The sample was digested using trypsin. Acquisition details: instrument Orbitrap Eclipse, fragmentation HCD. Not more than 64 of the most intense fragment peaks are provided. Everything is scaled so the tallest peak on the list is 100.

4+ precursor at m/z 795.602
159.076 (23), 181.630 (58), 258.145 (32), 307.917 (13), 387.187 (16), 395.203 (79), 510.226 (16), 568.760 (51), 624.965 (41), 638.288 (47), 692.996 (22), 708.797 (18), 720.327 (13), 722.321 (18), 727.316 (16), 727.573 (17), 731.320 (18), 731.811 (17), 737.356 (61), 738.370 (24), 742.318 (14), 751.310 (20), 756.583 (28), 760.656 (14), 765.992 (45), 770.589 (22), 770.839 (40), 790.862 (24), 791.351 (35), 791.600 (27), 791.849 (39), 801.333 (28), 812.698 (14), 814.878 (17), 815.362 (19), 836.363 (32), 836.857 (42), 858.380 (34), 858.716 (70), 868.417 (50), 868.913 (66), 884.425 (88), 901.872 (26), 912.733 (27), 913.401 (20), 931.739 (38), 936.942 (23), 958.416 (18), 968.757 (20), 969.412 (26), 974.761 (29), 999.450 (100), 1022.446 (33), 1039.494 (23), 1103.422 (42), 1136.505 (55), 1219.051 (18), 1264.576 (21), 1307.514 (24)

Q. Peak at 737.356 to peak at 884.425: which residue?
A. Here the gap is 147.069, a match for phenylalanine (F) with its residue mass of 147.068.

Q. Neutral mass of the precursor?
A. With 1.00728 as the proton mass, (m/z − 1.00728) × 4 = 3178.379 Da.

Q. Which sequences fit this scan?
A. TGVEGYHDEDGFHGVAMLQHDFVQDYGR, probability 99%

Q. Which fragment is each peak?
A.
999.450  y8
884.425  y7
395.203  y3
858.716  y22 3+ iso1
868.913  y15 2+ iso1
737.356  y6
1136.505  y9
568.760  y9 2+
868.417  y15 2+
638.288  y5
765.992  b21 3+
1103.422  b10
624.965  y16 3+
791.849  prec-NH3 4+ iso2
931.739  y24 3+
791.351  prec-NH3 4+
858.380  y22 3+
1022.446  b19 2+
258.145  b3
836.363  b16 2+
974.761  y25 3+
791.600  prec-NH3 4+ iso1
912.733  y23 3+
901.872  b17 2+
1307.514  b12
936.942  y16 2+
159.076  b2
692.996  y18 3+
1264.576  y10
731.320  y25 4+
958.416  b18 2+
510.226  y4
387.187  b4
812.698  y21 3+
720.327  y6-NH3